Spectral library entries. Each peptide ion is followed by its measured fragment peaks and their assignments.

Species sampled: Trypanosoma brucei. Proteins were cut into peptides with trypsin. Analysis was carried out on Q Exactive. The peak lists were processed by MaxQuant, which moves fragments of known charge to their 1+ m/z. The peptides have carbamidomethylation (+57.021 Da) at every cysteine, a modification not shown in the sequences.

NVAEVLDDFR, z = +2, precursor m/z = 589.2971
```text
101.071/0.293
102.055/0.287 <imm E>
110.072/0.160
116.071/0.088
120.081/0.884 <imm F>
127.087/0.074
129.066/0.280
129.102/0.269
130.066/0.173
130.086/0.279
133.061/0.332
136.076/0.521
140.071/0.069
141.102/0.218
147.113/0.196
157.097/0.226
158.093/0.061 <y1-NH3>
159.091/0.376
167.081/0.085
169.097/0.214
173.129/0.071
175.119/0.495 <y1>
185.093/0.303
185.128/0.062
186.124/1.000 <a2>
187.144/0.338
197.128/0.091
199.180/0.284
204.098/0.066
214.119/0.401 <b2>
215.138/0.077
231.115/0.061
233.165/0.138
242.150/0.195
255.147/0.084
258.109/0.075
272.175/0.247
274.187/0.095
285.157/0.120 <b3>
288.202/0.117
296.125/0.065
322.188/0.576 <y2>
377.184/0.075
443.176/0.061
474.301/0.083
552.244/0.069 <y4>
575.313/0.083
621.373/0.380
665.322/0.180 <y5>
671.357/0.243
719.359/0.094
734.455/0.259
735.360/0.198
764.405/0.285
765.393/0.150
863.504/0.284
876.452/0.209
893.432/0.268 <y7>
936.515/0.066
964.477/0.621 <y8>
965.468/0.248
992.522/0.281
993.544/0.139
1079.576/0.846
```
ID confidence: 0.99